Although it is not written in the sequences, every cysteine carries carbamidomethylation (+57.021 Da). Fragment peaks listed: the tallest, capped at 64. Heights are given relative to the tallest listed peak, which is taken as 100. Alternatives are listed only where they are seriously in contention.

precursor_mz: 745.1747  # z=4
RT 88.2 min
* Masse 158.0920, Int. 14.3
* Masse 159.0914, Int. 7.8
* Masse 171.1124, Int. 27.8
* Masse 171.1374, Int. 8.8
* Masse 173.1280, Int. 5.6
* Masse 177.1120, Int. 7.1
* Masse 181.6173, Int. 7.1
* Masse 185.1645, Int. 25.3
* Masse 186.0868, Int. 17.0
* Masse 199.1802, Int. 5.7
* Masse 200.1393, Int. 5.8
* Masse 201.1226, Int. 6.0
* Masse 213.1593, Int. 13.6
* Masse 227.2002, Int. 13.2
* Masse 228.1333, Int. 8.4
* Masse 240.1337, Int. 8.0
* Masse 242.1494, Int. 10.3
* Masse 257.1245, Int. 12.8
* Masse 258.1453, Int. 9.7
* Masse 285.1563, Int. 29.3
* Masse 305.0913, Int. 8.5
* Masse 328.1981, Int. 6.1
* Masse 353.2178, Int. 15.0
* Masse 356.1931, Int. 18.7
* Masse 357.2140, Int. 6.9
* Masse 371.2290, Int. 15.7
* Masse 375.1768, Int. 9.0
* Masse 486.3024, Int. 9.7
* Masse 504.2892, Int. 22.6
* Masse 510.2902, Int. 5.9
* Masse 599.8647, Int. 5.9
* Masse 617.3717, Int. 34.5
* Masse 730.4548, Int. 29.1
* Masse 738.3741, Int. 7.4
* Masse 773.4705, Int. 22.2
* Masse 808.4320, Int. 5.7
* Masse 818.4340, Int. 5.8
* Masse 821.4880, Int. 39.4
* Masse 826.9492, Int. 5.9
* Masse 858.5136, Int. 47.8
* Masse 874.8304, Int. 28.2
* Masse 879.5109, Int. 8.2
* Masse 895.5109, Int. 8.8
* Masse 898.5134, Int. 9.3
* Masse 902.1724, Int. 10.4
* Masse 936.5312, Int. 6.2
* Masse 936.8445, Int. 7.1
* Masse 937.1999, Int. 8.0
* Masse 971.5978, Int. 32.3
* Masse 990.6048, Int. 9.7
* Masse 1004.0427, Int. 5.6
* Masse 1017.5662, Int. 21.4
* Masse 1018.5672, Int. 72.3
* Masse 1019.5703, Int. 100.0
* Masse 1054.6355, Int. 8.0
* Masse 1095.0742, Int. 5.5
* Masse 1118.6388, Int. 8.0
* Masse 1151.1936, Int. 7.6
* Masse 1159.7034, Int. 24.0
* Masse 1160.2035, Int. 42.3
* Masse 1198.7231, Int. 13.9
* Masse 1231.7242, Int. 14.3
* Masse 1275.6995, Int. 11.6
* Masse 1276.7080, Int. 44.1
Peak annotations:
internal AN-CO	158.09
b2	171.11
internal IS-CO	173.13
internal AN	186.09
internal VQ-CO	200.14
internal IS	201.12
internal VQ	228.13
internal LQ	242.15
internal ANA	257.12
b3	285.16
internal CGS	305.09
a4	328.20
b4	356.19
y6-NH3++	357.21
y8++	486.30
y4	504.29
y10++	599.86
y5	617.37
y6	730.45
y20+++	773.47
y22+++	821.49
y7	858.51
y23+++	874.83
y24+++	898.51
y25+++	936.53
y8	971.60
y17++	990.60
b19++	1004.04
y18++	1054.64
y20-NH3++	1151.19
y20++	1159.70
y20++ 13C	1160.20
y10	1198.72
y22++	1231.72
Best candidate: VANACGSPLQTLRVQAINILQLISNRK
ID confidence: confident
Other possibilities: -
Elemental formula: C128H225N41O38S
Calculated monoisotopic mass: 2976.6655 Da
Explained intensity: 55%
Bond coverage: 13 of 26
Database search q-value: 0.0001
Residues whose order the peaks leave open: V1-A2, G6-S7, P8-L9, T11-I17, N18-I19, S24-K27

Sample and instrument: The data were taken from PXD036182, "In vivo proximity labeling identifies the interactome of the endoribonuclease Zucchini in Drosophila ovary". Species of origin: Drosophila melanogaster. Experimental condition: material: ovary; genotype: transgenic Zucchini-TurboID; treatment: bait: Zucchini-TurboID; extract: streptavidin-enriched biotinylated peptides. For digestion, trypsin was used. For these measurements the instrument was Orbitrap Eclipse and fragmentation was done by HCD.